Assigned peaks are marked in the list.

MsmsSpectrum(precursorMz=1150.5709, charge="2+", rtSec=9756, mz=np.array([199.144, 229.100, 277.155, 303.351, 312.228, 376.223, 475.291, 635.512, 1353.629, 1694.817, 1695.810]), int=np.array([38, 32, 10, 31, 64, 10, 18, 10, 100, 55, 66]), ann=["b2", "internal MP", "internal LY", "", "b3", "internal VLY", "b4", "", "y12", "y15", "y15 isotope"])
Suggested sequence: VVLYMPMIPEAAYAMLAC(+57.02)TR (90%)
Modified residues: carbamidomethylation on C18
Formula: C103H166N24O27S4
Monoisotopic mass: 2299.1237 Da
Share of listed intensity explained: 91%
Cleavages seen: 5 of 19

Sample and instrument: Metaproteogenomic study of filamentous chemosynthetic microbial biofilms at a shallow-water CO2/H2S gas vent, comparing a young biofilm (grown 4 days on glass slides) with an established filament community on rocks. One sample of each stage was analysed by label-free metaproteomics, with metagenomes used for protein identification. Experimental condition: organism: microbial mat metagenome (Epsilon- and Gammaproteobacteria); material: filamentous microbial biofilm; setting: shallow-water marine gas vent, about 3 m depth; extract: total protein, Laemmli buffer and urea, in-gel trypsin digest; method: label-free nanoLC-MS/MS, C18, Q Exactive HF, data-dependent acquisition. Proteolysis was carried out with trypsin.